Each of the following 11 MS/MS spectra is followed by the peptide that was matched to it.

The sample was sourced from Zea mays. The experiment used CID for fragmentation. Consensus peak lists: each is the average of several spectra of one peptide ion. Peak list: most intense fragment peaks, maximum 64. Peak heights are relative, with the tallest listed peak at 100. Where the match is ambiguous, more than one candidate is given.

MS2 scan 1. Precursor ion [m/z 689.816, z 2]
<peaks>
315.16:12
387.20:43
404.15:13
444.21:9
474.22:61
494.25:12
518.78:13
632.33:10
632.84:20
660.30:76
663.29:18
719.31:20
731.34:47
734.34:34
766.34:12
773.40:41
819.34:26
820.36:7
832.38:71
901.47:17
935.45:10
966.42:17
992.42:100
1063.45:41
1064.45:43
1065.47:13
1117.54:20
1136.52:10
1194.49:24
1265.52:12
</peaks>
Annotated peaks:
387.20 b4
404.15 internal AC[Carbamidomethyl]TA
474.22 y4
660.30 y5
719.31 b7
731.34 y6
832.38 y7
992.42 b9
1063.45 y9
1064.45 y9 13C
1194.49 y10
1265.52 y11
Sequence: IAMAC[Carbamidomethyl]TAWSPDR (prob. 99%)
Formula: C58H91N17O18S2 | Calculated monoisotopic mass: 1377.6169 Da

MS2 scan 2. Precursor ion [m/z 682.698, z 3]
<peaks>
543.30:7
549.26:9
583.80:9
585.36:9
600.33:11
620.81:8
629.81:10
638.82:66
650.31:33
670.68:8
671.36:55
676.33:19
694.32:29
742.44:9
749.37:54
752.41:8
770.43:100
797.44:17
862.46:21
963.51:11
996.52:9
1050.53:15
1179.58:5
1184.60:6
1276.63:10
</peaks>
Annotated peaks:
543.30 b5
549.26 y4
583.80 b12-H2O^2+
600.33 b6
629.81 y11-H2O^2+
638.82 y11^2+
650.31 y5
671.36 b7
742.44 a8
749.37 y6
752.41 b8-H2O
770.43 b8
862.46 y7
963.51 y8
996.52 b10
1050.53 y9
1179.58 y10
1184.60 b12
1276.63 y11
Sequence: KDSVIGAVPESTLVTC[Carbamidomethyl]IEK (prob. 99%)
Formula: C88H152N22O31S | Calculated monoisotopic mass: 2045.0715 Da

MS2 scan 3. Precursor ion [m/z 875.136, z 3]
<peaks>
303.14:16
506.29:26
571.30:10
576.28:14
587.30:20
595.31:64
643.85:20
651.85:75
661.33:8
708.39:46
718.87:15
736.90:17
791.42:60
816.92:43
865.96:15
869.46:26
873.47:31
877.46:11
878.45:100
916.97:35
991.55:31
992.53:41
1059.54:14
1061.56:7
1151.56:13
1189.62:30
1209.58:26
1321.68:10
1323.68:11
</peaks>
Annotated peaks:
506.29 y4
576.28 y10^2+
595.31 b11^2+
651.85 b12^2+
661.33 y12^2+
708.39 b13^2+
736.90 b14^2+
791.42 y7
816.92 b15^2+
869.46 prec-NH3^3+
873.47 b16^2+
878.45 y8
916.97 b17^2+
991.55 y9
1059.54 b20^2+
1061.56 b10
1151.56 y10
1189.62 b11
1321.68 y12
Sequence: IGHLGNLNELQLLGC[Carbamidomethyl]LSGVEM[Oxidation]VLK (prob. 90%)
Formula: C114H195N31O35S2 | Calculated monoisotopic mass: 2622.3873 Da

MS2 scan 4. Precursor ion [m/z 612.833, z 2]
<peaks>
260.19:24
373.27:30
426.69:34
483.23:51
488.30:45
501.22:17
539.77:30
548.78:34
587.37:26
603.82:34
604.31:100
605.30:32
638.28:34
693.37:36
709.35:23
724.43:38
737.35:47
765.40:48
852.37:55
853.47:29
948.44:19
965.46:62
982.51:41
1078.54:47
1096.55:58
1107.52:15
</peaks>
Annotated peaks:
260.19 y2
373.27 y3
426.69 b7^2+
483.23 b8^2+
488.30 y4
501.22 b4
539.77 b9^2+
548.78 y9^2+
587.37 y5
603.82 prec-H2O^2+
604.31 prec-NH3^2+
638.28 b5
709.35 a6
724.43 y6
737.35 b6
852.37 b7
853.47 y7
965.46 b8
982.51 y8
1078.54 b9
1096.55 y9
Sequence: KNEEHVN[Deamidated]LIK (prob. 99%)
Formula: C53H89N15O18 | Calculated monoisotopic mass: 1223.6510 Da

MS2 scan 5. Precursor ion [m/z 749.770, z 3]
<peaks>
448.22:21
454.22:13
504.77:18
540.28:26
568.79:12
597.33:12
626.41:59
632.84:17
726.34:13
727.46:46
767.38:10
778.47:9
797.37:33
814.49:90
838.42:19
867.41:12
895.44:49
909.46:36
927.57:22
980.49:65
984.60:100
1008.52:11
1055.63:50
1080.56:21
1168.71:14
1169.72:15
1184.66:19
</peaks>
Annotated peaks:
454.22 internal PQLD
626.41 y6
727.46 y7
767.38 b7
814.49 y8
838.42 b8
909.46 b9
927.57 y9
980.49 b10
984.60 y10
1055.63 y11
1168.71 y12
1169.72 y12 13C
Sequence: LAPQLDEAAAVLAGLSTPVLVAK (prob. 99%)
Formula: C102H175N25O31 | Calculated monoisotopic mass: 2246.2886 Da

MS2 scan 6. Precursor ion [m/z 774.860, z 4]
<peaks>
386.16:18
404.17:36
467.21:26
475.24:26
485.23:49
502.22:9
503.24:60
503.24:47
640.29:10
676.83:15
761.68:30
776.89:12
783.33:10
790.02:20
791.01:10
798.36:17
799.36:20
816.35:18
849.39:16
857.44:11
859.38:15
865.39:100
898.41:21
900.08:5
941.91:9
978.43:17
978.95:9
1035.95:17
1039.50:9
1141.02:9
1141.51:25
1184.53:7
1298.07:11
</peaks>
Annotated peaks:
386.16 b5-H2O
404.17 b5
475.24 a6
485.23 b6-H2O
502.22 y4
503.24 b6
676.83 y13^2+
790.02 y23^3+
798.36 b9-H2O
816.35 b9
849.39 y16^2+
857.44 y8
865.39 y25^3+
898.41 y26^3+
978.43 y19^2+
1035.95 y20^2+
1141.02 y22^2+
1141.51 b12
1184.53 y23^2+
1298.07 b27^2+
Sequence: GTSSAVPESPIDGSNTEDMAVGHGLGKPDDR (prob. 90%)
Formula: C126H202N38O51S | Calculated monoisotopic mass: 3095.4102 Da

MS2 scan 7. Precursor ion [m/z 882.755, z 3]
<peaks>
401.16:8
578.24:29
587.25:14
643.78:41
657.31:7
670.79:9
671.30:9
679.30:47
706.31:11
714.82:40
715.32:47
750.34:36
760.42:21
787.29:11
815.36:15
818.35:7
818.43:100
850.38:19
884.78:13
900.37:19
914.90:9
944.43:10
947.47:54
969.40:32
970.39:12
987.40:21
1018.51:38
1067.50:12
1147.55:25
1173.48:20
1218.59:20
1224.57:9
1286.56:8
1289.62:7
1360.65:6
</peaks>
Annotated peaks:
401.16 internal AEAE
578.24 b10-H2O^2+
587.25 b10^2+
643.78 b11^2+
670.79 b12-NH3^2+
671.30 b12-NH3^2+ 13C
679.30 b12^2+
706.31 b13-NH3^2+
714.82 b13^2+
715.32 b13^2+ 13C
750.34 b14^2+
787.29 b7
818.43 y8
850.38 b16^2+
900.37 b8
914.90 b17^2+
947.47 y9
969.40 b9-H2O
970.39 b9-H2O 13C
987.40 b9
1018.51 y10
1147.55 y11
1173.48 b10
1218.59 y12
1286.56 b11
1289.62 y13
1360.65 y14
Sequence: HAYDEGNLSWLAAAEAEPATMSIAK (prob. 90%)
Formula: C116H176N30O39S | Calculated monoisotopic mass: 2645.2432 Da

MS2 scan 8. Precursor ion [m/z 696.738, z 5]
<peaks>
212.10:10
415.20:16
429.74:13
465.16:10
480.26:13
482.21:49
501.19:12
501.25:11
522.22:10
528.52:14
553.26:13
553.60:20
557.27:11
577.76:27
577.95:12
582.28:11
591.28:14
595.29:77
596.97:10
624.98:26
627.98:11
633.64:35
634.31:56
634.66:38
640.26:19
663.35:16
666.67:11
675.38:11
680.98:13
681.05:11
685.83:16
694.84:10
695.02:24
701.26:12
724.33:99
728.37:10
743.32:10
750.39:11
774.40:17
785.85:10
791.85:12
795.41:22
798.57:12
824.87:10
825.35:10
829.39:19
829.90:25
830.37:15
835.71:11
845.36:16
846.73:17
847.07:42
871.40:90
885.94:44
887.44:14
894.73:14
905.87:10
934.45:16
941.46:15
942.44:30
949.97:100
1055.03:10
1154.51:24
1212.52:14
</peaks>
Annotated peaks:
480.26 b4
482.21 y3
553.26 b15^3+
577.76 y9^2+
591.28 b6-NH3
595.29 y4
633.64 b17^3+
640.26 internal PLC[Carbamidomethyl]GPD
724.33 y5
774.40 b8-H2O
829.39 b15^2+
829.90 b15^2+ 13C
846.73 b23^3+
847.07 b23^3+ 13C
871.40 y6
885.94 b16^2+
941.46 b17-NH3^2+
942.44 y7
949.97 b17^2+
1055.03 b19^2+
1154.51 y9
Sequence: KDHVGAIASFDHHLELQPLC[Carbamidomethyl]GPDAFELFC[Carbamidomethyl]R (prob. 90%)
Formula: C155H231N43O45S2 | Calculated monoisotopic mass: 3478.6551 Da

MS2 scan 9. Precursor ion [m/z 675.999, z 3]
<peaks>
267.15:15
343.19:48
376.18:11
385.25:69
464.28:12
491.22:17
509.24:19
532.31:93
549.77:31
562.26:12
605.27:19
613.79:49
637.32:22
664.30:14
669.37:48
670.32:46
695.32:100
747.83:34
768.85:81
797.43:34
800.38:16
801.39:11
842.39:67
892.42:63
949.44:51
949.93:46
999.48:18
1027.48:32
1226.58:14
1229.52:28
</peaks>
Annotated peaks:
343.19 b3
385.25 y3
509.24 internal DVFF
532.31 y4
549.77 y9^2+
605.27 y10-NH3^2+
613.79 y10^2+
637.32 b5
669.37 y5
670.32 prec-NH3^3+
695.32 y11^2+
747.83 b12^2+
768.85 y12^2+
797.43 y6
800.38 b6
801.39 b6 13C
842.39 y13^2+
949.44 y15^2+
949.93 y15^2+ 13C
999.48 b8
1027.48 y8
1226.58 y10
1229.52 b10
Sequence: KDVFFYQADDQHFIPR (prob. 99%)
Formula: C95H132N24O26 | Calculated monoisotopic mass: 2024.9745 Da

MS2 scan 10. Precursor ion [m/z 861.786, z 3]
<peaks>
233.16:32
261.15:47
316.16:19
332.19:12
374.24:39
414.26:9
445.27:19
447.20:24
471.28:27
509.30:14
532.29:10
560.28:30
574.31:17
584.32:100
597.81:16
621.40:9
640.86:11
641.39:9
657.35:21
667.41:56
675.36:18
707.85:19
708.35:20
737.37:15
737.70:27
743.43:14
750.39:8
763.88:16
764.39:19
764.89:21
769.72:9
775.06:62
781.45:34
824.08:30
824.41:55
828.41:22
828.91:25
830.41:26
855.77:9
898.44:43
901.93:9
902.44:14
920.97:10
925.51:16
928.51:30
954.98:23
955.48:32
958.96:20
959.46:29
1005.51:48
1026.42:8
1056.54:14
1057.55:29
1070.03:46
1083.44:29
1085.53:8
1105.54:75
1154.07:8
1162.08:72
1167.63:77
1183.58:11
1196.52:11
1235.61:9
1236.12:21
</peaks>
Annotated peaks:
233.16 a2
261.15 b2
332.19 internal FLA
374.24 b3
414.26 y4
445.27 b4
471.28 y5
574.31 b5
597.81 y11^2+
657.35 b6-H2O
667.41 y7
675.36 b6
707.85 y13^2+
708.35 y13^2+ 13C
737.37 y20^3+
737.70 y20^3+ 13C
763.88 b13^2+
764.39 y14^2+
764.89 y14^2+ 13C
775.06 y21^3+
781.45 y8
824.08 y22^3+
824.41 y22^3+ 13C
828.41 b14^2+
828.91 b14^2+ 13C
855.77 prec-H2O^3+
898.44 y16^2+
901.93 b15^2+
902.44 b15^2+ 13C
925.51 b8
928.51 y9
954.98 y17^2+
955.48 y17^2+ 13C
958.96 b16^2+
959.46 b16^2+ 13C
1005.51 y18^2+
1056.54 b9
1057.55 y10
1070.03 y19^2+
1085.53 b19^2+
1105.54 y20^2+
1162.08 y21^2+
1183.58 b21^2+
1235.61 y22^2+
1236.12 y22^2+ 13C
Sequence: IFLAETIHMLGYHEFNPVGPVAK (prob. 99%)
Formula: C122H183N29O31S | Calculated monoisotopic mass: 2582.3356 Da

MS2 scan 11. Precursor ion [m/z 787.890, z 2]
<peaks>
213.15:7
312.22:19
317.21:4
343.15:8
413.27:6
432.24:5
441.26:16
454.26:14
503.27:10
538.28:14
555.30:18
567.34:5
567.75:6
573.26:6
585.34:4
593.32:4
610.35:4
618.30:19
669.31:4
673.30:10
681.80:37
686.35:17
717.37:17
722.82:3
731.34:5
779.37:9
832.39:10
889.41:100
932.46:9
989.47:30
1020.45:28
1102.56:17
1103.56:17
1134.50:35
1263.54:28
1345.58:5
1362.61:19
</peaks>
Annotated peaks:
213.15 b2
312.22 b3
317.21 y3
343.15 internal VEN
413.27 a4
432.24 y4
441.26 b4
503.27 y5
538.28 b5-NH3
555.30 b5
567.75 y11^2+
618.30 y6
669.31 b6-NH3
673.30 y13-NH3^2+
681.80 y13^2+
686.35 b6
717.37 y7
722.82 y14-NH3^2+
731.34 y14^2+
779.37 prec-NH3^2+
832.39 y8
889.41 y9
1020.45 y10
1134.50 y11
1263.54 y12
1345.58 y13-NH3
1362.61 y13
Sequence: IVVENMGDVDADGLK (prob. 99%)
Formula: C66H111N17O25S | Calculated monoisotopic mass: 1573.7658 Da